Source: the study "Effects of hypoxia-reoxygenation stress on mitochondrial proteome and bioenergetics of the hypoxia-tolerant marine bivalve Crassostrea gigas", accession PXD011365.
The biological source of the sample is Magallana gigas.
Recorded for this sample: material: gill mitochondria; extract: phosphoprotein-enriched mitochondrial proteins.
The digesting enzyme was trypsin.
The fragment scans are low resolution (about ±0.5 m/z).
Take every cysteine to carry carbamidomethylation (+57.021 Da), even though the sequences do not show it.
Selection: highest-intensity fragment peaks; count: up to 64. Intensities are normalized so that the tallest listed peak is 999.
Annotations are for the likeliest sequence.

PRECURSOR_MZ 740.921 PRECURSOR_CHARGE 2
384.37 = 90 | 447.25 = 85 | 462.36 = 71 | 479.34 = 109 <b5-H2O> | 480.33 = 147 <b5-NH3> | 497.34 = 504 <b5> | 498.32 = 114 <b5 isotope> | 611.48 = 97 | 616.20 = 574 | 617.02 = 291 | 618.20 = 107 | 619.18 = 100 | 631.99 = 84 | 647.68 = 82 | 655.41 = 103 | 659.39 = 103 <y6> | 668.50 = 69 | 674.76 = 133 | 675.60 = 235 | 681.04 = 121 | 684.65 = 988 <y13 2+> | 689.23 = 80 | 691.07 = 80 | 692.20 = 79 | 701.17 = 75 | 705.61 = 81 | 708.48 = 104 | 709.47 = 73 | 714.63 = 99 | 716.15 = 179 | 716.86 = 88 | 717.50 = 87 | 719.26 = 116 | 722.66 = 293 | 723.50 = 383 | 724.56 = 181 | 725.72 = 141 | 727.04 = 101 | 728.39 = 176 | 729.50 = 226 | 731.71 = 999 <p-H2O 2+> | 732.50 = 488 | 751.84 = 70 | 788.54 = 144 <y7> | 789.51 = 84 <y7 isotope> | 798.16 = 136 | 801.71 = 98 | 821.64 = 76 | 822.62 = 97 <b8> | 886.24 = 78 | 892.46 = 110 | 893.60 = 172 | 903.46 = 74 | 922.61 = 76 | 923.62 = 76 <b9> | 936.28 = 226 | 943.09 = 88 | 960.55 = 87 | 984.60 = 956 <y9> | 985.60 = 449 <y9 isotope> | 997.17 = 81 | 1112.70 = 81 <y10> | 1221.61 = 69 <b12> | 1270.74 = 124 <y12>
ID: IPGTQPVETLQGIK - 50% / LPGTQPVETLQGIK - 50%
Measured neutral mass: 1479.827 Da